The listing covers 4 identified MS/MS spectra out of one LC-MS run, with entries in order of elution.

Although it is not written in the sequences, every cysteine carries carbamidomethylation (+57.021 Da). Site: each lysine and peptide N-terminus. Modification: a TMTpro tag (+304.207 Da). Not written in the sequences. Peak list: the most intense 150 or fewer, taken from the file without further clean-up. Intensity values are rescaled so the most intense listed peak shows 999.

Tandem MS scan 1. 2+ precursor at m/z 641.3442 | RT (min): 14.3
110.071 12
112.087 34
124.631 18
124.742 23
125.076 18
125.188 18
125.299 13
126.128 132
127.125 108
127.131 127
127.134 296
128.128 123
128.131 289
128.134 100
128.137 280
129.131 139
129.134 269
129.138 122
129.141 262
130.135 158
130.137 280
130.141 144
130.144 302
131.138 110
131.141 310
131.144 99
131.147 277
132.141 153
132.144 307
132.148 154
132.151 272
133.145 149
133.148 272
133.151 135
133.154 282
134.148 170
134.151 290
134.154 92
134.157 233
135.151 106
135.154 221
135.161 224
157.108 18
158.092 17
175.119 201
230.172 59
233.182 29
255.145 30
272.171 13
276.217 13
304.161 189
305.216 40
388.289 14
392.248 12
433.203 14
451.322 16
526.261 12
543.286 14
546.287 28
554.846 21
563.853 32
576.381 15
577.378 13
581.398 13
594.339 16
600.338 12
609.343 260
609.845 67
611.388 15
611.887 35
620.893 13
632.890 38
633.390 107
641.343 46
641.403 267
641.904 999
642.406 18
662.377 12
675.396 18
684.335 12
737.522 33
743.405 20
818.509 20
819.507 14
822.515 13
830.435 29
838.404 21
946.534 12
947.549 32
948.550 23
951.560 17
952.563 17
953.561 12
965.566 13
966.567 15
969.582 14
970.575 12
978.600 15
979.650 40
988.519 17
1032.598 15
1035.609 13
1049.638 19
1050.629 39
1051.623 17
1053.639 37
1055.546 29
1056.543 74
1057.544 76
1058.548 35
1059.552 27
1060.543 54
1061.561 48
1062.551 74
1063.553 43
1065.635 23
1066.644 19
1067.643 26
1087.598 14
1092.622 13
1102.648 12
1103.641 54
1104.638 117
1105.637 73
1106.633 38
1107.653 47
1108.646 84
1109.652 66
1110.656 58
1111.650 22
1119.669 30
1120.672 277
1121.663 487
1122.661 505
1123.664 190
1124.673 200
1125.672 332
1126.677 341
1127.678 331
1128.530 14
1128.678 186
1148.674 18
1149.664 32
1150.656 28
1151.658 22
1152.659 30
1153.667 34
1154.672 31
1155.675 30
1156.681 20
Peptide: M[Oxidation]SLSPSSPR
Confidence: good, 90%
Error: +1.5 ppm
Matched intensity: 53%
From protein: Ankyrin repeat and LEM domain-containing protein 2 (ANKLE2, Q86XL3)
Position in protein: 801-809
Residues whose order the peaks leave open: L3-S4, P5-S7
Fragment assignments: 112.087: Imm-R-NH3 | 126.128: reporter ion | 127.125: reporter ion | 127.131: reporter ion | 127.134: reporter ion | 128.128: reporter ion | 128.131: reporter ion | 128.134: reporter ion | 128.137: reporter ion | 129.131: reporter ion | 129.134: reporter ion | 129.138: reporter ion | 129.141: reporter ion | 130.135: reporter ion | 130.137: reporter ion | 130.141: reporter ion | 130.144: reporter ion | 131.138: reporter ion | 131.141: reporter ion | 131.144: reporter ion | 131.147: reporter ion | 132.141: reporter ion | 132.144: reporter ion | 132.148: reporter ion | 132.151: reporter ion | 133.145: reporter ion | 133.148: reporter ion | 133.151: reporter ion | 133.154: reporter ion | 134.148: reporter ion | 134.151: reporter ion | 134.154: reporter ion | 134.157: reporter ion | 135.151: reporter ion | 135.154: reporter ion | 135.161: reporter ion | 157.108: y1-H2O+ | 158.092: y1-NH3+ | 175.119: y1+ | 255.145: y2-NH3+ | 272.171: y2+ | 305.216: cleaved tag | 526.261: y5-NH3+ | 543.286: y5+ | 609.343: parent-CH4SO++ | 609.845: parent-CH4SO++ iso1 | 641.343: parent++ | 675.396: b4-CH4SO+ | 743.405: y7+ | 830.435: y8+

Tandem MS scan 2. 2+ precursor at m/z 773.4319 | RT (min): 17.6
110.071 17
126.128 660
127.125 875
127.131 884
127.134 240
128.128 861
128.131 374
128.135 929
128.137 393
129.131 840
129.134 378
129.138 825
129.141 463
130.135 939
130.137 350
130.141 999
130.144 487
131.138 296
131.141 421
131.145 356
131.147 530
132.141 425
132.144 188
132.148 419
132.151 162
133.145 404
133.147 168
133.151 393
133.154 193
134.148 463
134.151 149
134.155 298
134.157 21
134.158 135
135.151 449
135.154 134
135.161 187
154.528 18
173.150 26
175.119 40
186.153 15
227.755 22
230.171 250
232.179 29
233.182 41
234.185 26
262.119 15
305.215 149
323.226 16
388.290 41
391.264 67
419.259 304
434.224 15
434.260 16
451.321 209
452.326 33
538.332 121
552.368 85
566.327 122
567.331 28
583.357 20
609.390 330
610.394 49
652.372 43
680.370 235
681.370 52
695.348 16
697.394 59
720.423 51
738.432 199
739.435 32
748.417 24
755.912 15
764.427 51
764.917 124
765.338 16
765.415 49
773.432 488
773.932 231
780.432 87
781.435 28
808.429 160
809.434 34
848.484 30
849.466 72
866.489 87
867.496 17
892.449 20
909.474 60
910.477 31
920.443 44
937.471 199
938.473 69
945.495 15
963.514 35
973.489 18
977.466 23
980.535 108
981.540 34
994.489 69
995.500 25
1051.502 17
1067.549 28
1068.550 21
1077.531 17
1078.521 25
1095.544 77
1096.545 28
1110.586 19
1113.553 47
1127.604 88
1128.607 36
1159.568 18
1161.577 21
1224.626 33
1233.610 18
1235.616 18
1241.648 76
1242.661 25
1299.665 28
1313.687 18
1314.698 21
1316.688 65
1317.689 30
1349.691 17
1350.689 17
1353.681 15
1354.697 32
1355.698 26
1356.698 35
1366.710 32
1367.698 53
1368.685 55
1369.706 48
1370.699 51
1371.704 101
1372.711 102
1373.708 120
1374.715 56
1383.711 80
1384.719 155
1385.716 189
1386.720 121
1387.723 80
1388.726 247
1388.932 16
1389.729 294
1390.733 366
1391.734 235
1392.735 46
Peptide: NFNQEGTK
Confidence: firm, 99%
Error: +3.1 ppm
Matched intensity: 85%
From protein: Kinesin-like protein KIF11 (KIF11, P52732)
Position in protein: 785-792
Residues whose order the peaks leave open: none
Fragment assignments: 126.128: reporter ion | 127.125: reporter ion | 127.131: reporter ion | 127.134: reporter ion | 128.128: reporter ion | 128.131: reporter ion | 128.135: reporter ion | 128.137: reporter ion | 129.131: reporter ion | 129.134: reporter ion | 129.138: reporter ion | 129.141: reporter ion | 130.135: reporter ion | 130.137: reporter ion | 130.141: reporter ion | 130.144: reporter ion | 131.138: reporter ion | 131.141: reporter ion | 131.145: reporter ion | 131.147: reporter ion | 132.141: reporter ion | 132.144: reporter ion | 132.148: reporter ion | 132.151: reporter ion | 133.145: reporter ion | 133.147: reporter ion | 133.151: reporter ion | 133.154: reporter ion | 134.148: reporter ion | 134.151: reporter ion | 134.155: reporter ion | 134.157: reporter ion | 134.158: reporter ion | 135.151: reporter ion | 135.154: reporter ion | 135.161: reporter ion | 262.119: int. FN | 305.215: cleaved tag | 391.264: a1+ | 419.259: b1+ | 451.321: y1+ | 452.326: y1+ iso1 | 538.332: a2+ | 552.368: y2+ | 566.327: b2+ | 567.331: b2+ iso1 | 609.390: y3+ | 610.394: y3+ iso1 | 652.372: a3+ | 680.370: b3+ | 681.370: b3+ iso1 | 720.423: y4-H2O+ | 738.432: y4+ | 739.435: y4+ iso1 | 764.427: parent-H2O++ | 764.917: parent-NH3++ | 765.415: parent-NH3++ iso1 | 773.432: parent++ | 773.932: parent++ iso1 | 780.432: a4+ | 781.435: a4+ iso1 | 808.429: b4+ | 809.434: b4+ iso1 | 848.484: y5-H2O+ | 849.466: y5-NH3+ | 866.489: y5+ | 867.496: y5+ iso1 | 909.474: a5+ | 910.477: a5+ iso1 | 920.443: b5-NH3+ | 937.471: b5+ | 938.473: b5+ iso1 | 963.514: y6-NH3+ | 977.466: b6-NH3+ | 980.535: y6+ | 981.540: y6+ iso1 | 994.489: b6+ | 995.500: b6+ iso1 | 1067.549: a7+ | 1068.550: a7+ iso1 | 1077.531: b7-H2O+ | 1078.521: b7-NH3+ | 1095.544: b7+ | 1096.545: b7+ iso1 | 1110.586: y7-NH3+ | 1127.604: y7+ | 1128.607: y7+ iso1

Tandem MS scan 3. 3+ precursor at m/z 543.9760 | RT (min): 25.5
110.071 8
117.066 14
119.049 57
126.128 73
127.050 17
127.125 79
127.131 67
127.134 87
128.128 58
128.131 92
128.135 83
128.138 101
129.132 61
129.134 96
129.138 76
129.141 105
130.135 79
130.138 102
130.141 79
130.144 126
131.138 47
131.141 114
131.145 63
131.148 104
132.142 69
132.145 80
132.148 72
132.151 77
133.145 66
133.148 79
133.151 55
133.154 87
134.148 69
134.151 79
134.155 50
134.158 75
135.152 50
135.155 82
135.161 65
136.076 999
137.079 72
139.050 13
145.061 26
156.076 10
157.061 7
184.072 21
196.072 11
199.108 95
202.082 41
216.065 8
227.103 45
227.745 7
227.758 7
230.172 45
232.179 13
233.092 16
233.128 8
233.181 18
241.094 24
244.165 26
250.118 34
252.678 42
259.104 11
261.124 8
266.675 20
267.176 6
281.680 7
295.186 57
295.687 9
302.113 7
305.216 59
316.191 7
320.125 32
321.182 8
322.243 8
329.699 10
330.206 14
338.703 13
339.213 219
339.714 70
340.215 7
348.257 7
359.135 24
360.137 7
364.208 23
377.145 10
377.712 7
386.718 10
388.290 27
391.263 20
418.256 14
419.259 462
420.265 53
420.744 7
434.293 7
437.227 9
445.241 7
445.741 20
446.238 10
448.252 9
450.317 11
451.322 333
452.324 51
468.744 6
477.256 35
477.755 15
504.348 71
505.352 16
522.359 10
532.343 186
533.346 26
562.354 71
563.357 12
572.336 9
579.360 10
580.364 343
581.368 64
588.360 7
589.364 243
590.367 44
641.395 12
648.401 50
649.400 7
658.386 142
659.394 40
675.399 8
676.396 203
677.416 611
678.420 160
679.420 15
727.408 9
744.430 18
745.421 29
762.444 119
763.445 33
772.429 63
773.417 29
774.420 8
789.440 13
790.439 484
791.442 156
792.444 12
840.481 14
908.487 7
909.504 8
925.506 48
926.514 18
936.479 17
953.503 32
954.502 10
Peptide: NIGSNYPEK
Confidence: firm, 99%
Error: +2.6 ppm
Matched intensity: 91%
From protein: E3 ubiquitin-protein ligase RBBP6 (RBBP6, Q7Z6E9)
Position in protein: 893-901
Residues whose order the peaks leave open: none
Fragment assignments: 117.066: int. GS-CO | 126.128: reporter ion | 127.050: int. GS-H2O | 127.125: reporter ion | 127.131: reporter ion | 127.134: reporter ion | 128.128: reporter ion | 128.131: reporter ion | 128.135: reporter ion | 128.138: reporter ion | 129.132: reporter ion | 129.134: reporter ion | 129.138: reporter ion | 129.141: reporter ion | 130.135: reporter ion | 130.138: reporter ion | 130.141: reporter ion | 130.144: reporter ion | 131.138: reporter ion | 131.141: reporter ion | 131.145: reporter ion | 131.148: reporter ion | 132.142: reporter ion | 132.145: reporter ion | 132.148: reporter ion | 132.151: reporter ion | 133.145: reporter ion | 133.148: reporter ion | 133.151: reporter ion | 133.154: reporter ion | 134.148: reporter ion | 134.151: reporter ion | 134.155: reporter ion | 134.158: reporter ion | 135.152: reporter ion | 135.155: reporter ion | 135.161: reporter ion | 136.076: Imm-Y | 137.079: Imm-Y iso1 | 145.061: int. GS | 184.072: int. SN-H2O | 199.108: int. PE-CO | 202.082: int. SN | 227.103: int. PE | 233.128: int. YP-CO | 241.094: int. GSN-H2O | 259.104: int. GSN | 261.124: int. YP | 281.680: y2-H2O++ | 305.216: cleaved tag | 330.206: y3-H2O++ | 339.213: y3++ | 339.714: y3++ iso1 | 340.215: y3++ iso2 | 391.263: a1+ | 419.259: b1+ | 420.265: b1+ iso1 | 420.744: y4++ | 434.293: y1-NH3+ | 451.322: y1+ | 452.324: y1+ iso1 | 504.348: a2+ | 505.352: a2+ iso1 | 532.343: b2+ | 533.346: b2+ iso1 | 562.354: y2-H2O+ | 563.357: y2-H2O+ iso1 | 572.336: b3-NH3+ | 580.364: y2+ | 581.368: y2+ iso1 | 589.364: b3+ | 590.367: b3+ iso1 | 648.401: a4+ | 649.400: a4+ iso1 | 658.386: b4-H2O+ | 659.394: b4-H2O+ iso1 | 676.396: b4+ | 677.416: y3+ | 678.420: y3+ iso1 | 679.420: y3+ iso2 | 762.444: a5+ | 763.445: a5+ iso1 | 772.429: b5-H2O+ | 773.417: b5-NH3+ | 774.420: b5-NH3+ iso1 | 790.439: b5+ | 791.442: b5+ iso1 | 792.444: b5+ iso2 | 840.481: y4+ | 925.506: a6+ | 926.514: a6+ iso1 | 936.479: b6-NH3+ | 953.503: b6+ | 954.502: b6+ iso1

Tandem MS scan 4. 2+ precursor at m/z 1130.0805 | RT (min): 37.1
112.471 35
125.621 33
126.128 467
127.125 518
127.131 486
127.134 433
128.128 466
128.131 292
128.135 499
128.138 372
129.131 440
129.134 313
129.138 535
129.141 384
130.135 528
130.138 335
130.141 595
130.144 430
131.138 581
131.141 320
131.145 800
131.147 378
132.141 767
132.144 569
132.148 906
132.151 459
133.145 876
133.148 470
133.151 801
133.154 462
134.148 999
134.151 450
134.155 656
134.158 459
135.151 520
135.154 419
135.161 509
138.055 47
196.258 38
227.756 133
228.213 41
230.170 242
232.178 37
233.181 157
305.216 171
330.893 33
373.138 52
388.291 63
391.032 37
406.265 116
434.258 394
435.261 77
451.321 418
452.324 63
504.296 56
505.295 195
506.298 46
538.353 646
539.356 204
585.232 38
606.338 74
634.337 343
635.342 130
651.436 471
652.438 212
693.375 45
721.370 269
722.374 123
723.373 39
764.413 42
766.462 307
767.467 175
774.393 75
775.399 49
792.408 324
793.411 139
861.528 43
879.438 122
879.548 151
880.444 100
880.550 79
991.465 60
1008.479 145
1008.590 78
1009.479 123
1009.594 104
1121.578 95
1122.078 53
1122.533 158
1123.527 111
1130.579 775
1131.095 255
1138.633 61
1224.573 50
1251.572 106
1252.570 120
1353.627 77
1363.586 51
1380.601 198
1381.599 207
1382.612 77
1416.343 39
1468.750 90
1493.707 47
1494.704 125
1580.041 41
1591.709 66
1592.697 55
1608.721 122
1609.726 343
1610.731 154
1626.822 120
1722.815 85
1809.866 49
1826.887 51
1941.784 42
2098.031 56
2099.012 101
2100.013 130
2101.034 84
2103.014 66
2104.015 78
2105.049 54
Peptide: EAESASENEEIDISK
Confidence: firm, 99%
Error: +2.4 ppm
Matched intensity: 86%
From protein: Protein furry homolog-like (FRYL, O94915)
Position in protein: 2881-2895
Residues whose order the peaks leave open: none
Fragment assignments: 126.128: reporter ion | 127.125: reporter ion | 127.131: reporter ion | 127.134: reporter ion | 128.128: reporter ion | 128.131: reporter ion | 128.135: reporter ion | 128.138: reporter ion | 129.131: reporter ion | 129.134: reporter ion | 129.138: reporter ion | 129.141: reporter ion | 130.135: reporter ion | 130.138: reporter ion | 130.141: reporter ion | 130.144: reporter ion | 131.138: reporter ion | 131.141: reporter ion | 131.145: reporter ion | 131.147: reporter ion | 132.141: reporter ion | 132.144: reporter ion | 132.148: reporter ion | 132.151: reporter ion | 133.145: reporter ion | 133.148: reporter ion | 133.151: reporter ion | 133.154: reporter ion | 134.148: reporter ion | 134.151: reporter ion | 134.155: reporter ion | 134.158: reporter ion | 135.151: reporter ion | 135.154: reporter ion | 135.161: reporter ion | 305.216: cleaved tag | 373.138: int. ENE | 406.265: a1+ | 434.258: b1+ | 435.261: b1+ iso1 | 451.321: y1+ | 452.324: y1+ iso1 | 505.295: b2+ | 506.298: b2+ iso1 | 538.353: y2+ | 539.356: y2+ iso1 | 606.338: a3+ | 634.337: b3+ | 635.342: b3+ iso1 | 651.436: y3+ | 652.438: y3+ iso1 | 693.375: a4+ | 721.370: b4+ | 722.374: b4+ iso1 | 723.373: b4+ iso2 | 764.413: a5+ | 766.462: y4+ | 767.467: y4+ iso1 | 774.393: b5-H2O+ | 775.399: b5-H2O+ iso1 | 792.408: b5+ | 793.411: b5+ iso1 | 861.528: y5-H2O+ | 879.438: b6+ | 879.548: y5+ | 880.444: b6+ iso1 | 880.550: y5+ iso1 | 1008.479: b7+ | 1008.590: y6+ | 1009.479: b7+ iso1 | 1121.578: parent-NH3++ | 1122.078: parent-NH3++ iso1 | 1122.533: b8+ | 1123.527: b8+ iso1 | 1251.572: b9+ | 1252.570: b9+ iso1 | 1363.586: b10-NH3+ | 1380.601: b10+ | 1381.599: b10+ iso1 | 1382.612: b10+ iso2 | 1493.707: b11+ | 1591.709: b12-NH3+ | 1608.721: b12+

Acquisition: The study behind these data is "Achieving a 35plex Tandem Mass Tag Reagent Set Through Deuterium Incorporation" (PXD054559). Sample: Homo sapiens. Sample conditions: material: cells. Proteolysis: trypsin. The data were collected using HCD fragmentation.